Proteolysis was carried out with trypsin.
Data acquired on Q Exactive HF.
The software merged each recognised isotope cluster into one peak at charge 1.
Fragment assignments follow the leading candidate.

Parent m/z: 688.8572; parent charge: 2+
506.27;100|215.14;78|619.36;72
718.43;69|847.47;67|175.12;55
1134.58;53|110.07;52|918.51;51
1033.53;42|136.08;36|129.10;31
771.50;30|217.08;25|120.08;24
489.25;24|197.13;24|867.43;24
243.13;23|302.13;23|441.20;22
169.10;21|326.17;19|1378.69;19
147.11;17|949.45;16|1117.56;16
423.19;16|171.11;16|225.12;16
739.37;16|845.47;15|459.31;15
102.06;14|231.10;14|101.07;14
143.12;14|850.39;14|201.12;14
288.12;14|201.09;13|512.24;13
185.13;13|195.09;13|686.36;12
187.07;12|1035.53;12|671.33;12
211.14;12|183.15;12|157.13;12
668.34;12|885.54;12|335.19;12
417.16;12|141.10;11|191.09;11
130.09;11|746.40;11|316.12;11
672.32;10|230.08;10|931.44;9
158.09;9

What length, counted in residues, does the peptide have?
It contains 12 residues.

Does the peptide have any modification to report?
No, none to report.

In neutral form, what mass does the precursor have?
1375.700 Da, the result of (m/z minus 1.00728) times 2.

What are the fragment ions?
175.12 → y1
506.27 → y4
619.36 → y5
718.43 → y6
847.47 → y7
918.51 → y8
1033.53 → y9
1134.58 → y10
243.13 → b2
158.09 → y1-17
489.25 → y4-17
1117.56 → y10-17
225.12 → b2-18
326.17 → b3-18
441.20 → b4-18
512.24 → b5-18
102.06 → a1
215.14 → a2
141.10 → internal-PA-28
169.10 → internal-PA
183.15 → internal-LP-28
187.07 → internal-DA
201.09 → internal-AE
211.14 → internal-LP
217.08 → internal-TD
288.12 → internal-TDA
316.12 → internal-DAE
417.16 → internal-TDAE
136.08 → imm(Y)

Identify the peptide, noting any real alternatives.
ELTDAEVLPAYR
Confidence in the match: near certain